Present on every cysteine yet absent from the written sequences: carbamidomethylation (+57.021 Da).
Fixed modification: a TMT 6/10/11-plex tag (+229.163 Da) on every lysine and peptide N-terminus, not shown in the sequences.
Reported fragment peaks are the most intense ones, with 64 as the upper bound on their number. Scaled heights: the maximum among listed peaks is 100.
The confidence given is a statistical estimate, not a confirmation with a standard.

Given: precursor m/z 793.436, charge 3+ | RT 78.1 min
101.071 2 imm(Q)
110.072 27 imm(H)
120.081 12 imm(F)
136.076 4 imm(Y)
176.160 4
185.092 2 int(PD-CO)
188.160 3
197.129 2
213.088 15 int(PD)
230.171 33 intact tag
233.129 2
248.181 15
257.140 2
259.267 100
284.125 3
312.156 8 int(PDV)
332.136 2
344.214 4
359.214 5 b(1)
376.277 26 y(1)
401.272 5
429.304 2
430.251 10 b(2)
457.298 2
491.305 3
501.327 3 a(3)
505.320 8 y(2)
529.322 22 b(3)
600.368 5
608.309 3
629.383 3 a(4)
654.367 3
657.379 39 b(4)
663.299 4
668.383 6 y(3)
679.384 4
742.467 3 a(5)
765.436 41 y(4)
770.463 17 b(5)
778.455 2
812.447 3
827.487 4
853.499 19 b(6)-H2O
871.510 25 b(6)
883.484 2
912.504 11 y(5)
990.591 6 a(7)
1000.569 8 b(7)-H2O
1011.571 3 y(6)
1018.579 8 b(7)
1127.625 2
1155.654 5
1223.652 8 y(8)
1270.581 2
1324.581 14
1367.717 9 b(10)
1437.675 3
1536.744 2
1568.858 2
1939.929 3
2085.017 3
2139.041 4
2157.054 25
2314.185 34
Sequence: EAVQITFHPDVFPYEK, fairly confident, 90%
Chemical formula: C107[13C]8H170N22[15N]2O30; Calculated mass: 2377.2724 Da; From protein: Peptide methionine sulfoxide reductase MsrA (msrA, P54154); Position in protein: 57-72; Taxon: Bacillus subtilis; Measured neutral mass: 2377.286 Da; Order taken from the database: P9-D10

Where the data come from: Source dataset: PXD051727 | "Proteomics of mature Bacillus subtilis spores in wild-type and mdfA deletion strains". Organism of origin: Bacillus subtilis PY79. The sample: strain: PY79; material: mature spores; extract: high pH reversed-phase peptide fraction; fraction: 5. Proteins were subjected to digestion with trypsin. Source instrument: Orbitrap Fusion.